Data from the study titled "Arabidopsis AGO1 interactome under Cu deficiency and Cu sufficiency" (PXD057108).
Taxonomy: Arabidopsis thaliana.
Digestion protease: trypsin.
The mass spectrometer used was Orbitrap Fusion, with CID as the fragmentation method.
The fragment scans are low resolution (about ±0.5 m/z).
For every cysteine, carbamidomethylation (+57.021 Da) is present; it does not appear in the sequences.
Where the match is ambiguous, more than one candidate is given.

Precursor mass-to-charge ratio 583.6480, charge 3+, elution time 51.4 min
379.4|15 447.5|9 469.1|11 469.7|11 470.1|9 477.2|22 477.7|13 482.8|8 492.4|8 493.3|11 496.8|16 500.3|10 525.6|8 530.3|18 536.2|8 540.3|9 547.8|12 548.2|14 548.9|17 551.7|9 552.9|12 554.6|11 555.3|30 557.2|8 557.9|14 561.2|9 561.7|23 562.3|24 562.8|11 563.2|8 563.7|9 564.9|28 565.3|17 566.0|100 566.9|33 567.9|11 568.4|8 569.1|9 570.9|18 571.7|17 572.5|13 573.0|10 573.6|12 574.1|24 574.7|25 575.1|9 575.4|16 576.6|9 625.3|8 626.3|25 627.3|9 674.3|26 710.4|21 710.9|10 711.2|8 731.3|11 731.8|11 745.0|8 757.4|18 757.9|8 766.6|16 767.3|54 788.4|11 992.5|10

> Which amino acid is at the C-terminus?
It is lysine (K).

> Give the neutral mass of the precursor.
It is 1747.922 Da, since (m/z − 1.00728) × 3 gives that value.

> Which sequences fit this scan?
TDLGLKPAPVMASFSSK
Certainty: secure, 99%

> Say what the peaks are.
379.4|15[unknown] 447.5|9[b(9)^2] 469.1|11[unknown] 469.7|11[unknown] 470.1|9[unknown] 477.2|22[y(9)^2] 477.7|13[unknown] 482.8|8[unknown] 492.4|8[unknown] 493.3|11[unknown] 496.8|16[b(10)^2] 500.3|10[b(5)] 525.6|8[unknown] 530.3|18[unknown] 536.2|8[unknown] 540.3|9[unknown] 547.8|12[unknown] 548.2|14[unknown] 548.9|17[unknown] 551.7|9[unknown] 552.9|12[unknown] 554.6|11[unknown] 555.3|30[y(5)] 557.2|8[unknown] 557.9|14[unknown] 561.2|9[y(11)^2] 561.7|23[unknown] 562.3|24[b(11)^2] 562.8|11[unknown] 563.2|8[unknown] 563.7|9[unknown] 564.9|28[unknown] 565.3|17[unknown] 566.0|100[unknown] 566.9|33[unknown] 567.9|11[unknown] 568.4|8[unknown] 569.1|9[unknown] 570.9|18[unknown] 571.7|17[unknown] 572.5|13[unknown] 573.0|10[unknown] 573.6|12[unknown] 574.1|24[unknown] 574.7|25[unknown] 575.1|9[unknown] 575.4|16[unknown] 576.6|9[unknown] 625.3|8[y(12)^2] 626.3|25[y(6)] 627.3|9[y(6) isotope] 674.3|26[unknown] 710.4|21[y(14)^2] 710.9|10[unknown] 711.2|8[unknown] 731.3|11[unknown] 731.8|11[unknown] 745.0|8[unknown] 757.4|18[y(7)] 757.9|8[y(15)-18^2] 766.6|16[unknown] 767.3|54[y(15)^2] 788.4|11[unknown] 992.5|10[b(10)]

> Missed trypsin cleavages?
Zero.

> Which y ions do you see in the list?
y5, y6, y7, y9, y11, y12, y14 and y15.